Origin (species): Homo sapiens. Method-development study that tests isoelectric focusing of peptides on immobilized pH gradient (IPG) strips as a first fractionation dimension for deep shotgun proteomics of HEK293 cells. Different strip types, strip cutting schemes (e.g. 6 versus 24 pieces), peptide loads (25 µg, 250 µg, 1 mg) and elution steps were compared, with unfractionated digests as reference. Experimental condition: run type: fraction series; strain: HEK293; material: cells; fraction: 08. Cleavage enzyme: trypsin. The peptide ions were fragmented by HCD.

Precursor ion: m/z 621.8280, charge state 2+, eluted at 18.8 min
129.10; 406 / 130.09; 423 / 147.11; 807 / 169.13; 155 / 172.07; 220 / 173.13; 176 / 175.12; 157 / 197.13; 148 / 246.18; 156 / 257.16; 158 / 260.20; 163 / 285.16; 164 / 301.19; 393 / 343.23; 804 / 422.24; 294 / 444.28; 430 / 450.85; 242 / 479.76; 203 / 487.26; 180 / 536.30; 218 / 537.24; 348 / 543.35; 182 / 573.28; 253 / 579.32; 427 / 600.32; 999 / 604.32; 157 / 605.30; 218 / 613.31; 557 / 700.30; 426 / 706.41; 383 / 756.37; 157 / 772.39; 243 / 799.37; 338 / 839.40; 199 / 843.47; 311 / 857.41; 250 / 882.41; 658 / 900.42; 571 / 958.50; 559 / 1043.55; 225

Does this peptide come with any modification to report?
Yes, this peptide has carbamylation on the N-terminus.

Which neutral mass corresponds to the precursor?
1241.641 Da, which is the difference m/z − 1.00728 multiplied by 2.

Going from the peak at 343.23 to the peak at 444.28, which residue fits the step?
The separation is 101.05, consistent with threonine (T) at residue mass 101.05.

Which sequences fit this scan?
(carb)-GAIDHYVTPVK (99%)

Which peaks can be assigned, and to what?
147.11 [y1], 246.18 [y2], 343.23 [y3], 444.28 [y4], 543.35 [y5], 706.41 [y6], 843.47 [y7], 422.24 [y7²⁺], 958.50 [y8], 479.76 [y8²⁺], 536.30 [y9²⁺], 172.07 [b2], 285.16 [b3], 537.24 [b5], 700.30 [b6], 799.37 [b7], 900.42 [b8], 129.10 [y1-H2O], 130.09 [y1-NH3], 882.41 [b8-H2O], 257.16 [a3], 613.31 [p-NH3²⁺], 169.13 [internal PV-CO], 197.13 [internal PV]

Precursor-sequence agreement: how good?
m/z (calc) = 621.8275; error = +0.8 ppm.

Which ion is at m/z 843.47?
Ion: y7. m/z: 843.47. Corresponds to the last 7 residues (HYVTPVK), charge 1+.